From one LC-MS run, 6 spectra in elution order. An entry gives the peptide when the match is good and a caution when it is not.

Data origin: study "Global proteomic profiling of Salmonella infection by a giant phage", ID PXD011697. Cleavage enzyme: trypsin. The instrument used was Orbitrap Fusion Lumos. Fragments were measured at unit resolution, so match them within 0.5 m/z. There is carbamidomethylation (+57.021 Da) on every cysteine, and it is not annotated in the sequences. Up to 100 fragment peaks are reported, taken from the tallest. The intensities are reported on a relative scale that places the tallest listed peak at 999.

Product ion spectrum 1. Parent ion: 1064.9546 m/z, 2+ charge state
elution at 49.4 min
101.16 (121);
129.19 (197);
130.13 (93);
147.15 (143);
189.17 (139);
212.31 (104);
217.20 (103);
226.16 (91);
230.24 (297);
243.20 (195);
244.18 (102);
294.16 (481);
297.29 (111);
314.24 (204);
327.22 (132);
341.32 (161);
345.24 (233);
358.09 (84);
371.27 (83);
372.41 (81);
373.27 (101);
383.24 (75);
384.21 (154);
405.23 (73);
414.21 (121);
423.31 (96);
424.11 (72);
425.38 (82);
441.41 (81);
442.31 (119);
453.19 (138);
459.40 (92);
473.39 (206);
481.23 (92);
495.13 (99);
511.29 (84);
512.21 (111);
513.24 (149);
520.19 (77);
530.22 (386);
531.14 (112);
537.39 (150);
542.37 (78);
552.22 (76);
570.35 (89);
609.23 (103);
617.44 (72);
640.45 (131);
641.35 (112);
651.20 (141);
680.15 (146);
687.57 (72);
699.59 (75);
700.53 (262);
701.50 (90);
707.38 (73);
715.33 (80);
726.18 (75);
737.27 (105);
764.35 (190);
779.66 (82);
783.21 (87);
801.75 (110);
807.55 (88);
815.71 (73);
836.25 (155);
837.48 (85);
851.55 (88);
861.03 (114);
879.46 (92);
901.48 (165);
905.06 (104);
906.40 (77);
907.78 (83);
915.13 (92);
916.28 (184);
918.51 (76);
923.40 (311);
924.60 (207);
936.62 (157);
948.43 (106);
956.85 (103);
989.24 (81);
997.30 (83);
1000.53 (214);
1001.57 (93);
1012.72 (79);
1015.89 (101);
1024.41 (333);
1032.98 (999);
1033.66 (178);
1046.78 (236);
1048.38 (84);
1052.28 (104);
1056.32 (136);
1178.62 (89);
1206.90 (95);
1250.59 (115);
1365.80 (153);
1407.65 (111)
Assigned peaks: 147.15 is y1 +K | 294.16 is y2 +M(ox) | 423.31 is y3 +E | 537.39 is y4 +N | 651.20 is y5 +N | 764.35 is y6 +L | 879.46 is y7 +D | 217.20 is b2 +SE | 345.24 is b3 +Q | 459.40 is b4 +N | 530.22 is b5 +A | 715.33 is b7 +QG | 923.40 is b9 +AD(na) | 1052.28 is b10 +E | 1250.59 is b12 +VV | 1365.80 is b13 +D | 129.19 is y1-H2O | 405.23 is y3-H2O | 520.19 is y4-NH3 | 1012.72 is y18-H2O(2+) | 327.22 is b3-H2O | 442.31 is b4-NH3 | 512.21 is b5-H2O | 513.24 is b5-NH3 | 640.45 is b6-H2O | 906.40 is b9-NH3 | 189.17 is a2 | 687.57 is a7 | 1024.41 is a10 | 1056.32 is prec-H2O(2+) | 531.14 is b5 iso1 | 924.60 is b9 iso1
Top candidate: SEQNAQGADEVVDLNNEM(ox)K plus a sodium ion in place of a proton (+21.982 Da), site not determined (0.90)

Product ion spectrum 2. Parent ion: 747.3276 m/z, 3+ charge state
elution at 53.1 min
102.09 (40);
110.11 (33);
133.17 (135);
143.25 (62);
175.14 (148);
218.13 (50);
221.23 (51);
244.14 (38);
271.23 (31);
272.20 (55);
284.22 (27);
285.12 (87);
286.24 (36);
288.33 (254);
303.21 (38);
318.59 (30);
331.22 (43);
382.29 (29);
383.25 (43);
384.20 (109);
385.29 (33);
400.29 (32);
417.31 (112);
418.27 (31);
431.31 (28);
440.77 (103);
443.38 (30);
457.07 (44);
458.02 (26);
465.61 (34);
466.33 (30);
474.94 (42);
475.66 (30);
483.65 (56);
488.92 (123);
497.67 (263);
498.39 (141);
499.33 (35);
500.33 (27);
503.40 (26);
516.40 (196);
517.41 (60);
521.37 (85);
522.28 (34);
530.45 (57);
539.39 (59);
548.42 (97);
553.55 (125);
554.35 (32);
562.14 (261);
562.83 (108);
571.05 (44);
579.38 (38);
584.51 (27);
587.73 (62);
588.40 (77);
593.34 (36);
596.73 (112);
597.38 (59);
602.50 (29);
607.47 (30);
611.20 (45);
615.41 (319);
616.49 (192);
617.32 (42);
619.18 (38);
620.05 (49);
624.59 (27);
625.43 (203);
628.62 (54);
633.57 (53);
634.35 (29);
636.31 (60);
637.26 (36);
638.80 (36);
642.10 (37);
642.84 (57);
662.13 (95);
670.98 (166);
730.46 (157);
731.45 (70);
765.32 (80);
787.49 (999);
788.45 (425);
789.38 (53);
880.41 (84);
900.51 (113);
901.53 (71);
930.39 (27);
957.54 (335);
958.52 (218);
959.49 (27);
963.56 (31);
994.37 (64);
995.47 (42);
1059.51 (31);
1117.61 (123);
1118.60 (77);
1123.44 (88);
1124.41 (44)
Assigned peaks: 175.14 is y1 +R | 288.33 is y2 +I | 417.31 is y3 +E | 516.40 is y4 +V | 615.41 is y5 +V | 730.46 is y6 +D | 787.49 is y7 +G | 900.51 is y8 +I | 957.54 is y9 +G | 1117.61 is y10 +C | 285.12 is b2 +M(ox)H | 384.20 is b3 +V | 521.37 is b4 +H | 636.31 is b5 +D | 765.32 is b6 +E | 880.41 is b7 +N(deam) | 440.77 is b7(2+) | 994.37 is b8 +N | 497.67 is b8(2+) | 1123.44 is b9 +E | 562.14 is b9(2+) | 670.98 is b11(2+) +CG | 271.23 is y2-NH3 | 400.29 is y3-NH3 | 498.39 is y4-H2O | 597.38 is y5-H2O | 110.11 is imm. H | 385.29 is b3 iso1 | 418.27 is y3 iso1 | 517.41 is y4 iso1 | 522.28 is b4 iso1 | 731.45 is y6 iso1 | 788.45 is y7 iso1 | 901.53 is y8 iso1 | 958.52 is y9 iso1 | 995.47 is b8 iso1 | 1118.60 is y10 iso1 | 1124.41 is b9 iso1
Top candidate: M(ox)HVHDEN(deam)NECGIGDVVEIR (0.90); M(ox)HVHDENN(deam)ECGIGDVVEIR (0.10)

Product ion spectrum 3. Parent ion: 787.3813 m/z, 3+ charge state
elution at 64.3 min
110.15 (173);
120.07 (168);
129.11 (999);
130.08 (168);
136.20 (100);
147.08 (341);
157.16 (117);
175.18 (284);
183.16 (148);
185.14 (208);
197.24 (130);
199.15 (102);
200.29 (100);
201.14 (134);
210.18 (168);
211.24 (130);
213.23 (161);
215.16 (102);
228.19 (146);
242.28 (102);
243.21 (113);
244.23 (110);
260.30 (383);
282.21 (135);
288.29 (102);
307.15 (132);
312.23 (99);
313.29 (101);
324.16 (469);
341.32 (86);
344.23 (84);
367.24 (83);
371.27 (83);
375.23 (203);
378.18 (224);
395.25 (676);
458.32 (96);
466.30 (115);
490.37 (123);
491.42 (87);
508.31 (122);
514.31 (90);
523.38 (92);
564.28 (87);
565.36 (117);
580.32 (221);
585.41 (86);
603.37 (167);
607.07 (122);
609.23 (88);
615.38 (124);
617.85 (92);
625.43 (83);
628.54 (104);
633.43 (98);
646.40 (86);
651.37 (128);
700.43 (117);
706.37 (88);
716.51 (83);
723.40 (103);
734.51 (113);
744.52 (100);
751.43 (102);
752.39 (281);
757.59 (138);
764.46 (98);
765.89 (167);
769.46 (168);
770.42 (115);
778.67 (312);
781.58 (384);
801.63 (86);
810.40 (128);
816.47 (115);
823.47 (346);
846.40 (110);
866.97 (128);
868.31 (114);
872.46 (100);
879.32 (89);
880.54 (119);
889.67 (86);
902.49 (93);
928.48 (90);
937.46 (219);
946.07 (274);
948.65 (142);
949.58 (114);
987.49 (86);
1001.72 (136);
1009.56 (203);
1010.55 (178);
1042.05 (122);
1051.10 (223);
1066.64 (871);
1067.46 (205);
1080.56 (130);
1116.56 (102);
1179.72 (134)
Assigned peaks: nothing assigned
Top candidate: no peptide assigned

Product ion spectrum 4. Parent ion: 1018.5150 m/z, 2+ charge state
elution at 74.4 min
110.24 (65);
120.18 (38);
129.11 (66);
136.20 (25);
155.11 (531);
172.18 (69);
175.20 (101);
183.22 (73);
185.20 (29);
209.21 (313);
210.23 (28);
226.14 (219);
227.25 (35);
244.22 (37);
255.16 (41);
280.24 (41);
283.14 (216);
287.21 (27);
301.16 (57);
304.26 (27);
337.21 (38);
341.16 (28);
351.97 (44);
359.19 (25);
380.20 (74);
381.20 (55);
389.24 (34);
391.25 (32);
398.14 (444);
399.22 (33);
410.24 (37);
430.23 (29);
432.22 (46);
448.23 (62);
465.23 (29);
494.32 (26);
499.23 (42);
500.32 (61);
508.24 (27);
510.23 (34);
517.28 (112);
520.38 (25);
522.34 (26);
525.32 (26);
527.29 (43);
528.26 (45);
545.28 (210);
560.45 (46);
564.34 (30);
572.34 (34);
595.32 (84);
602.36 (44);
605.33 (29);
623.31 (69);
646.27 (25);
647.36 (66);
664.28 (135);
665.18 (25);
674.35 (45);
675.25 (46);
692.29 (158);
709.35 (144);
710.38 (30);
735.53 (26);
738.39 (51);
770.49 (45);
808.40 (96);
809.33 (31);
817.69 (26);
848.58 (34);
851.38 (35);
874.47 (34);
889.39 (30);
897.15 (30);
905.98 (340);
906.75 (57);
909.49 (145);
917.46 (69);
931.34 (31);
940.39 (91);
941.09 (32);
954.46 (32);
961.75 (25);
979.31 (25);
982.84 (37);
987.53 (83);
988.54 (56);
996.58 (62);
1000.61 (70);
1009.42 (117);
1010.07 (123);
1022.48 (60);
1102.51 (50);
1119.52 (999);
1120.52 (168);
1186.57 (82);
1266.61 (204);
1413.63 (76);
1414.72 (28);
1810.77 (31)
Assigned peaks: 175.20 is y1 +R | 304.26 is y2 +E | 432.22 is y3 +Q | 595.32 is y4 +Y | 709.35 is y5 +N | 808.40 is y6 +V | 909.49 is y7 +T | 1022.48 is y8 +L | 1119.52 is y9 +P | 560.45 is y9(2+) | 1266.61 is y10 +F | 1413.63 is y11 +F | 905.98 is y15(2+) | 226.14 is b2 +(+26)-AK | 380.20 is b4 +PG | 508.24 is b5 +Q | 623.31 is b6 +D | 770.49 is b7 +F | 917.46 is b8 +F | 664.28 is b12(2+) | 287.21 is y2-NH3 | 692.29 is y5-NH3 | 1102.51 is y9-NH3 | 209.21 is b2-NH3 | 605.33 is b6-H2O | 996.58 is b9-H2O | 1009.42 is prec-H2O(2+) | 120.18 is imm. F | 136.20 is imm. Y | 710.38 is y5 iso1 | 809.33 is y6 iso1 | 1120.52 is y9 iso1 | 1414.72 is y11 iso1
Top candidate: (+26)-AKPGQDFFPLTVNYQER (0.80)

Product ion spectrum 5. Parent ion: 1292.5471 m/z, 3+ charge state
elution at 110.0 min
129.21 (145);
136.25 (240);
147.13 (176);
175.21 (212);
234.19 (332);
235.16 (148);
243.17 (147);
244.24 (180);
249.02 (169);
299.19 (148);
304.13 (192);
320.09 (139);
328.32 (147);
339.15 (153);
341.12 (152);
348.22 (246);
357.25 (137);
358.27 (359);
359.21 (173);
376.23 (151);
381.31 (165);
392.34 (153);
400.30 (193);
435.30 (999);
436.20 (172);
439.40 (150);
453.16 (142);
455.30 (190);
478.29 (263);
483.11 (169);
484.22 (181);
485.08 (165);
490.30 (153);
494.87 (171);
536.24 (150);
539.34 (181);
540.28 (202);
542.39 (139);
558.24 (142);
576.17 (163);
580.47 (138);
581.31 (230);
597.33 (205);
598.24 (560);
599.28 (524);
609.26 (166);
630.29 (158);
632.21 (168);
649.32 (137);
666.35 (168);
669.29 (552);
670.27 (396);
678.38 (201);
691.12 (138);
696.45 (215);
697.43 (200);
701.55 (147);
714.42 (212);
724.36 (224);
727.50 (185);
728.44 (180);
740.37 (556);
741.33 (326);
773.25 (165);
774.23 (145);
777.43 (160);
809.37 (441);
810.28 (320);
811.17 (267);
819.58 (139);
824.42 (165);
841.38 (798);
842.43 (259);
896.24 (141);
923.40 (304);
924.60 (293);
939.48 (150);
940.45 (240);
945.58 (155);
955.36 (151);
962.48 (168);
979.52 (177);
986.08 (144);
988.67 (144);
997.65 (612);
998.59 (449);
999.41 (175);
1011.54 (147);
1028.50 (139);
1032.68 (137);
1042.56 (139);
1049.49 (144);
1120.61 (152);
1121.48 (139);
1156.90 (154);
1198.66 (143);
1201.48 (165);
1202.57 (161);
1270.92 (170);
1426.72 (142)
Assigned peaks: 147.13 is y1 +K | 234.19 is y2 +S | 348.22 is y3 +N | 435.30 is y4 +S | 598.24 is y5 +Y | 669.29 is y6 +A | 740.37 is y7 +A | 841.38 is y8 +T | 940.45 is y9 +V | 997.65 is y10 +G | 1201.48 is y12 +GF | 243.17 is b2 +NQ | 358.27 is b3 +D | 609.26 is b5 +NH | 809.37 is b7 +SI | 923.40 is b8 +N | 824.42 is y8-NH3 | 979.52 is y10-H2O | 341.12 is b3-NH3 | 436.20 is y4 iso1 | 741.33 is y7 iso1 | 842.43 is y8 iso1 | 998.59 is y10 iso1
Top candidate: NQDNHSINSQN(deam)GDGVGYTM(ox)AYEFDGFGVTAAYSNSK (0.65); NQDNHSIN(deam)SQNGDGVGYTM(ox)AYEFDGFGVTAAYSNSK (0.15)

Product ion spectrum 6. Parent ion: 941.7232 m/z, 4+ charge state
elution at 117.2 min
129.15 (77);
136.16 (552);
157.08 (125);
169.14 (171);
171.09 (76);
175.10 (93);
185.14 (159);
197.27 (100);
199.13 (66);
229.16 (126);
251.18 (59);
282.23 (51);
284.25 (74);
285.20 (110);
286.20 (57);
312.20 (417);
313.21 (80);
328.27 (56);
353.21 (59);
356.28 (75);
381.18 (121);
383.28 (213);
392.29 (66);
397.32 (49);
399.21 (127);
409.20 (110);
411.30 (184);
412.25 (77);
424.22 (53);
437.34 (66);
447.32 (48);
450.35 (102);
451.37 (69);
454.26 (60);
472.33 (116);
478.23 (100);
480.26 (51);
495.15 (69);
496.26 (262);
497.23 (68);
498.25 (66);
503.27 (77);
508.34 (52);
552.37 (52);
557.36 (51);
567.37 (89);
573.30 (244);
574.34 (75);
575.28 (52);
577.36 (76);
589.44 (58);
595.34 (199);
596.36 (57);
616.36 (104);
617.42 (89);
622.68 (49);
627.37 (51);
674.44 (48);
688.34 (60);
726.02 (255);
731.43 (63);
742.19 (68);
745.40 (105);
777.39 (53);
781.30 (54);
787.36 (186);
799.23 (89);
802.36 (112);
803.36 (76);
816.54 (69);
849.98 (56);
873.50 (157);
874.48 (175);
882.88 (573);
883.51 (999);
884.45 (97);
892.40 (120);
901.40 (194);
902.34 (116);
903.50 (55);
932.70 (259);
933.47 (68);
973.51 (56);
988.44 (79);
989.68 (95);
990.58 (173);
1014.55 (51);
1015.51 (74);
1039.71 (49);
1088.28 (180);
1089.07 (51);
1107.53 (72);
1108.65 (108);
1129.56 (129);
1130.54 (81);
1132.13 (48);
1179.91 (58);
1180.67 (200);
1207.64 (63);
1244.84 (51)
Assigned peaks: 175.10 is y1 +R | 472.33 is y4 +PAE | 573.30 is y5 +T | 688.34 is y6 +D | 816.54 is y7 +K | 988.44 is y9 +DG | 882.88 is y17(2+) | 932.70 is y18(2+) +V | 1039.71 is y20(2+) +VD | 1088.28 is y21(2+) +P | 726.02 is y21(3+) | 787.36 is y23(3+) +PS | 157.08 is b2 +GV | 285.20 is b3 +Q | 356.28 is b4 +A | 503.27 is b5 +M(ox) | 616.36 is b6 +L | 731.43 is b7 +D | 802.36 is b8 +A | 901.40 is b9 +V | 1014.55 is b10 +I | 1129.56 is b11 +D | 454.26 is y4-H2O | 129.15 is a2 | 873.50 is y8 or a9 | 136.16 is imm. Y | 574.34 is y5 iso1 | 902.34 is b9 iso1 | 1130.54 is b11 iso1
Top candidate: GVQAM(ox)LDAVIDYLPSPVDVPAIN(-nh3)GILDDGKDTPAER (0.70)